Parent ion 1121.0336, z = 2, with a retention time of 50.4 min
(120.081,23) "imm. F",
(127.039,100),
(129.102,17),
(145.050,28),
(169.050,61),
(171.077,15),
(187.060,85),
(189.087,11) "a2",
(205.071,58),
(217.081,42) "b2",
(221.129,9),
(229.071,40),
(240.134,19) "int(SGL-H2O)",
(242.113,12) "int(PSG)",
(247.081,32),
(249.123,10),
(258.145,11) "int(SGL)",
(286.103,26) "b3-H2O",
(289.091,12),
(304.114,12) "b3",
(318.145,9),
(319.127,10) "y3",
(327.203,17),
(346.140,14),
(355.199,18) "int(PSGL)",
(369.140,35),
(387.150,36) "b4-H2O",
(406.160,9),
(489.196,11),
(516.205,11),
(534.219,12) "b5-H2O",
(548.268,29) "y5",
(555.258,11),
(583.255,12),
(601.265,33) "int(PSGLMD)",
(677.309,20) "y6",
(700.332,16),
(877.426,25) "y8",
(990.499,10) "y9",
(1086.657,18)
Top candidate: TDSTFPSGLMDVISIEKTGEN
Probability correct: 0.90
PTMs: none; Theoretical neutral mass: 2240.0518 Da; Explained intensity: 36%; Bonds covered: 7 of 20; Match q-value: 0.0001; Source protein: 40S ribosomal protein S4 (AA0117_g1946, A0A177E256); Specificity: one end was not made by the enzyme

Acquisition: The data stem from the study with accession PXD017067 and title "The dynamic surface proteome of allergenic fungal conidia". Live conidia washed in ammonium bicarbonate, shaved with trypsin for 5 min, filtered and dried; secreted proteins purified by C4 SPE and digested. Nano-RSLC C18 reversed-phase, Q Exactive Plus/HF, positive mode, Top10 DDA with HCD. The sample: organism: Alternaria alternata; material: resting conidia. The protease used was trypsin.